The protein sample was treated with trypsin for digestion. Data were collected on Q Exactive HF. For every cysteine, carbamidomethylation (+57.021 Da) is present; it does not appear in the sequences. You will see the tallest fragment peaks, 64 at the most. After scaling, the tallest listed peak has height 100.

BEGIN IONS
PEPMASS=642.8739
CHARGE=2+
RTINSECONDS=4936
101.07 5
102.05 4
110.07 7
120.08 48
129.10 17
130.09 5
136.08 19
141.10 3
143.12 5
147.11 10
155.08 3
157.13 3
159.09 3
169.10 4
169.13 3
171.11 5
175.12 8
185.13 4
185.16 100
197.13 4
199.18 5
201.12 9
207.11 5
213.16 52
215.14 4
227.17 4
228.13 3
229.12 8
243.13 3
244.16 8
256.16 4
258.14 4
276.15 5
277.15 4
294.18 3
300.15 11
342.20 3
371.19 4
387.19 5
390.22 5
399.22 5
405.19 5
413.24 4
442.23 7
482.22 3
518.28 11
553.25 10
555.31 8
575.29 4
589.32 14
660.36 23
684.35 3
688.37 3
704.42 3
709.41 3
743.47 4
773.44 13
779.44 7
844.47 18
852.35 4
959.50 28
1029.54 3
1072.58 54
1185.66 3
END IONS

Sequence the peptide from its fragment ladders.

Precursor neutral mass is 1283.733 Da (m/z 642.8739, charge state 2+).

Stepping through the y ions from the C-terminus, beginning from water plus a proton (19.018):
y1 147.11: +128.09 = K
y2 276.15: +129.04 = E
y3 405.19: +129.04 = E
y4 518.28: +113.09 = L/I
y5 589.32: +71.04 = A
y6 660.36: +71.04 = A
y7 773.44: +113.08 = L/I
y8 844.47: +71.03 = A
y9 959.50: +115.03 = D
y10 1072.58: +113.08 = L/I
y11 1185.66: +113.08 = L/I
Remainder from the last y ion to MH+: 99.08 = V

Match: VILDALAALEEK, calculated mass 1283.734 Da. These steps cannot tell L from I.

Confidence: confident, 99%
Interpreted peaks:
102.05,E immonium
129.10,y1-H2O
130.09,y1-NH3
147.11,y1
157.13,AL-CO internal
185.13,AL internal
185.16,a2
199.18,IL-CO internal
201.12,LD-CO internal
213.16,b2
215.14,LE-CO internal
227.17,IL internal
229.12,LD internal
243.13,LE internal
256.16,ALA internal
258.14,y2-H2O
276.15,y2
300.15,LDA internal
342.20,ILD internal
371.19,DALA internal
387.19,y3-H2O
405.19,y3
413.24,ILDA internal
518.28,y4
589.32,y5
660.36,y6
773.44,y7
844.47,y8
959.50,y9
1072.58,y10
1185.66,y11